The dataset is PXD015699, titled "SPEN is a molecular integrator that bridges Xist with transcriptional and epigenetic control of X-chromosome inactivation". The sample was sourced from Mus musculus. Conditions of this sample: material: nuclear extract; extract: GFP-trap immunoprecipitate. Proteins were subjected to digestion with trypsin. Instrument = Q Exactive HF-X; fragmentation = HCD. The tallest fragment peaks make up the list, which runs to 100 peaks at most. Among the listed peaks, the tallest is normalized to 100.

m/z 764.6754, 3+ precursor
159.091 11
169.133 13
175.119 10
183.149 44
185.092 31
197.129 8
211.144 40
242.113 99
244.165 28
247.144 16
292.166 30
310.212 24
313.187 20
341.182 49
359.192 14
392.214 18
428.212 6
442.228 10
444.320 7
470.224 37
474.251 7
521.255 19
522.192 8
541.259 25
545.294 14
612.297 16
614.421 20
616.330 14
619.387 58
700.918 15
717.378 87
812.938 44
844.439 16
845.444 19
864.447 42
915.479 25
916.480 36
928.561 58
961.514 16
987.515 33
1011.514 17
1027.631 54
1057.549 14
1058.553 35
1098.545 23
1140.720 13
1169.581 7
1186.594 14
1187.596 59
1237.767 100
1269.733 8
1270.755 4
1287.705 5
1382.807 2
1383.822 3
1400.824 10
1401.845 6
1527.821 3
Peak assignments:
392.214: y4
521.255: y5 +E
717.378: y7 +PV
359.192: y7²⁺
864.447: y8 +F
1011.514: y9 +F
1098.545: y10 +S
541.259: y10-NH3²⁺
Shortlist:
* QMDFPGESSSQSFFPVESGTK: 0.90
Chemical formula: C100H146N24O36S
Precursor mass error: -0.4 ppm
Cleavages seen: 6 of 20
Order not shown by the fragments: Q1-Q11, P15-V16, S18-K21
Another precursor seems to contribute: KYPIVWQGLLALK (2+, m/z 764.97): b2 292.166, y4 444.320, y6 614.421, y8 928.561, y9 1027.631, y10 1140.720, y11 1237.767, b11 1269.733, y12 1400.824